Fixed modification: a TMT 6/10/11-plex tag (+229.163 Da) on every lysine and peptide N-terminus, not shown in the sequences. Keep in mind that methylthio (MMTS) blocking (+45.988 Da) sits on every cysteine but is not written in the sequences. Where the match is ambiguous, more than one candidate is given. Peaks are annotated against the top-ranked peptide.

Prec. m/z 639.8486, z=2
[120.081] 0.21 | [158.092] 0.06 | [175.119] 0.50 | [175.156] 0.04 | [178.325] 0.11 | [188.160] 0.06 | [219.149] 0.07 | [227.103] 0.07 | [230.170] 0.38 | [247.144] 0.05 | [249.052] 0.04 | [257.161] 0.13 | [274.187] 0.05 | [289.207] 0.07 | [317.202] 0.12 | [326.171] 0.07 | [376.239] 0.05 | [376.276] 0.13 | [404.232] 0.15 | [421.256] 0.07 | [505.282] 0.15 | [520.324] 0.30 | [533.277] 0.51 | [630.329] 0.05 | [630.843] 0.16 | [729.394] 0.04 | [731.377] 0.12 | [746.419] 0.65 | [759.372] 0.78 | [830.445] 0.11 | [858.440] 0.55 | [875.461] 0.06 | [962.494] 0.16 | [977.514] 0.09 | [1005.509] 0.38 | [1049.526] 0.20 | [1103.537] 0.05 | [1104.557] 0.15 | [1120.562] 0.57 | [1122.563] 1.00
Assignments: 120.081 imm F; 158.092 y1-NH3; 175.119 y1; 219.149 internal-VF-CO; 227.103 internal-EP; 230.170 cleaved tag; 247.144 internal-VF; 257.161 y2-NH3; 274.187 y2; 289.207 a1; 317.202 b1; 326.171 internal-PEV; 376.239 a2; 404.232 b2; 421.256 y3; 505.282 a3; 520.324 y4; 533.277 b3; 630.329 b4; 630.843 prec-H2O^2; 729.394 y6-NH3; 731.377 a5; 746.419 y6; 759.372 b5; 830.445 a6; 858.440 b6; 875.461 y7; 962.494 y8; 977.514 a7; 1005.509 b7
Sequence: SSEPEVFVR
Match probability: 0.99
PTMs: only the fixed ones | Theoretical neutral mass: 1277.6819 Da | Matched intensity: 72% | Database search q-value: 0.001 | Source protein: Seminal vesicle secretory protein 4 (Svs4, P18419) | Position in protein: 50-58 | Taxon: Mus musculus | Residues whose order the peaks leave open: none

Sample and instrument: Material from Mus musculus was analysed. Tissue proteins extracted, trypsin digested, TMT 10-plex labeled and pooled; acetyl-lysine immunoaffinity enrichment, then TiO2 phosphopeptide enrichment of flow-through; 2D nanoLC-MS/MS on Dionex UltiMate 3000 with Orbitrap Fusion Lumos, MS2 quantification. Recorded for this sample: strain: C57BL/6J; material: quadriceps muscle; extract: TiO2 phosphopeptide enrichment (acetyl-lysine flow-through); sex: male; mixed groups: young, aged, aged + Corylin, pooled reference. Proteins were subjected to digestion with trypsin. Data were collected on Orbitrap Fusion Lumos.